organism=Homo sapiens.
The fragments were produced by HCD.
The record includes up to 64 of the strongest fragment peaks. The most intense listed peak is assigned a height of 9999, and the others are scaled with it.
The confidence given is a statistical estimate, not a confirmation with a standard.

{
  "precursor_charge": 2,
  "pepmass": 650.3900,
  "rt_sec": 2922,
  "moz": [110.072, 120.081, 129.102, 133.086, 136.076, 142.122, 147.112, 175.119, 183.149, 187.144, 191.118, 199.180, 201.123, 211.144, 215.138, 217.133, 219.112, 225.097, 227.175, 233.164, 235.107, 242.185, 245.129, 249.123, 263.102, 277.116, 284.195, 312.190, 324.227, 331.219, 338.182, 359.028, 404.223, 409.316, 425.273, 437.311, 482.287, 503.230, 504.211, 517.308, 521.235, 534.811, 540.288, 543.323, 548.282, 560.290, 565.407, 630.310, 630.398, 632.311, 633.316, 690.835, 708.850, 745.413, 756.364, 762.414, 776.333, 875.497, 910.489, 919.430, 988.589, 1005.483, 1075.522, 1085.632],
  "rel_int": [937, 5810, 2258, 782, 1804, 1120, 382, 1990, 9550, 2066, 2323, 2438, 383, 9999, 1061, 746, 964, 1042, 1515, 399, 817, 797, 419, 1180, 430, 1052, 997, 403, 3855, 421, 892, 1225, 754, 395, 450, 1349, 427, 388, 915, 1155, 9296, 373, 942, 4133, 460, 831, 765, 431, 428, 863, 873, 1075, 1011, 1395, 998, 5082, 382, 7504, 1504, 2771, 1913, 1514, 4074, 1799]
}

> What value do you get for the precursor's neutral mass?
M = (m/z − 1.00728) × 2 = 1298.765 Da.

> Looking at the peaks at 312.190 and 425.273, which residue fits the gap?
Gap 113.083: leucine or isoleucine (L/I), residue mass 113.084.

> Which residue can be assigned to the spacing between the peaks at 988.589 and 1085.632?
The match is proline (P): gap 97.043, residue mass 97.053.

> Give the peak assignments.
277.116,y3 +GNS
521.235,y5 +PF
762.414,y7 +LK
875.497,y8 +I
988.589,y9 +L
1085.632,y10 +P
543.323,y10^2
215.138,b2 +LT
312.190,b3 +P
425.273,b4 +L
503.230,y5-H2O
504.211,y5-NH3
632.311,y6-NH3
534.811,y10-NH3^2
187.144,a2
284.195,a3
324.227,int PLI
437.311,int PLIL
565.407,int PLILK
120.081,immonium F

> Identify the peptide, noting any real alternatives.
LTPLILKPFGNS
Estimated probability: 99%